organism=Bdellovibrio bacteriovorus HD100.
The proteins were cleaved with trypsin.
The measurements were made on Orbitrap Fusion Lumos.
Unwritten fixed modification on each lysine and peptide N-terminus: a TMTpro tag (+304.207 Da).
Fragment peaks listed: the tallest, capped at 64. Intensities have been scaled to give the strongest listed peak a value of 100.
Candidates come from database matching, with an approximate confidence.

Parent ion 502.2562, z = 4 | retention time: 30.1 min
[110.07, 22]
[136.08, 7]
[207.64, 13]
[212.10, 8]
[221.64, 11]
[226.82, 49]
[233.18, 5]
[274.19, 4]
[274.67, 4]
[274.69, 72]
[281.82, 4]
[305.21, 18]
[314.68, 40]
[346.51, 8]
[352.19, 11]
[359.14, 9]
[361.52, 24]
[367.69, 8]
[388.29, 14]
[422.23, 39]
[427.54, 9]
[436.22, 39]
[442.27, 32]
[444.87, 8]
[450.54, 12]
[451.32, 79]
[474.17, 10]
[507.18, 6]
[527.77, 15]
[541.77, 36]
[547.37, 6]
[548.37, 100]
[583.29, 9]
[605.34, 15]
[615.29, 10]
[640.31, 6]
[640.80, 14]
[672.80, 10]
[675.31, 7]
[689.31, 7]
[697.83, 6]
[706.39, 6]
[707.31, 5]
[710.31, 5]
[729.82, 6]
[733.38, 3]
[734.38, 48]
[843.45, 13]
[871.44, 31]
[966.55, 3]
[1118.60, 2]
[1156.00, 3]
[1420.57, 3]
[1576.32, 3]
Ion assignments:
| m/z | ion |
|---|---|
| 548.37 | y2 |
| 451.32 | y1 |
| 274.69 | y2^2+ |
| 734.38 | b3 |
| 436.22 | b4^2+ |
| 541.77 | b6^2+ |
| 442.27 | b1 |
| 871.44 | b4 |
| 361.52 | b6^3+ |
| 110.07 | H immonium |
| 305.21 | intact tag |
| 605.34 | b2 |
| 843.45 | a4 |
| 221.64 | b1^2+ |
| 615.29 | b7^2+ |
| 672.80 | b8^2+ |
| 474.17 | internal PNM(ox)D |
| 359.14 | internal PNM(ox) |
| 212.10 | internal PN |
| 367.69 | b3^2+ |
| 136.08 | Y immonium |
| 729.82 | b9^2+ |
| 706.39 | a3 |
Likeliest peptide: HYEHPNM(ox)DNPK [99%]
Calculated monoisotopic mass: 2004.9973 Da | Error: -0.8 ppm | Share of listed intensity explained: 65% | Bonds covered: 9 of 10 | Protein match: 2-oxoadipate dioxygenase/decarboxylase (Bd2420, Q6MKH3) | Location: 82-92 | Protein's organism: Bdellovibrio bacteriovorus | Neutral mass: 2004.996 Da | Order not fixed by the main ion series: P5-N6